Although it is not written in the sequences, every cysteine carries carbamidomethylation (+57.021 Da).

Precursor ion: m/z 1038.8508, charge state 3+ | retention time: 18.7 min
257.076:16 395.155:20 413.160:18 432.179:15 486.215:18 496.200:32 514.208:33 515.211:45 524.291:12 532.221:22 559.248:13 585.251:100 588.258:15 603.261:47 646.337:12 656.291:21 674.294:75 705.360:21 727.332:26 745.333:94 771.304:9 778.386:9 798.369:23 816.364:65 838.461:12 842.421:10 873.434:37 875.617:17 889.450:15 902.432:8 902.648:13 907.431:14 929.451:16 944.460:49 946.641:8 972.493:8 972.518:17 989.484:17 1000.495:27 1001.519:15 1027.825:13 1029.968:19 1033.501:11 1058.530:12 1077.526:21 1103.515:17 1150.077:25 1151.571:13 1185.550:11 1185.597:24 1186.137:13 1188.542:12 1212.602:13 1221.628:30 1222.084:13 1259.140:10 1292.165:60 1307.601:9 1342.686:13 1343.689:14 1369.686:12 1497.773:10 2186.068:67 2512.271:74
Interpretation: (ac)-ATESTAAAAIAAELVSADKIEDAPAPSTSADK (highly likely, 90%)
Modifications: acetylation on the N-terminus | Monoisotopic mass: 3113.5252 Da | Explained intensity: 62% | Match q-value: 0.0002 | From protein: Nuclear autoantigenic sperm protein (Nasp, Q99MD9) | Observed mass: 3113.531 Da
Fragment ions: y(9) 873.434 | y(10) 944.460 | y(12) 1188.542 | y(22) 2186.068 | y(23) 2+ 1150.077 | y(24) 2+ 1185.597 | y(26) 2512.271 | y(27) 2+ 1292.165 | y(28) 2+ 1342.686 | b(5) 532.221 | b(6) 603.261 | b(7) 674.294 | b(8) 745.333 | b(9) 816.364 | b(10) 929.451 | b(11) 1000.495 | y(25)-NH3 2+ 1212.602 | b(4)-H2O 413.160 | b(5)-H2O 514.208 | b(6)-H2O 585.251 | b(7)-H2O 656.291 | b(8)-H2O 727.332 | b(9)-H2O 798.369 | b(22)-NH3 2+ 1077.526 | a(11) 972.493

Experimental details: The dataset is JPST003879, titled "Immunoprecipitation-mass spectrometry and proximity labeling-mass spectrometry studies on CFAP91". The sample is from Mus musculus. Sample details: method: nanoLC-MS/MS, timsTOF Pro. Proteins were proteolysed with trypsin.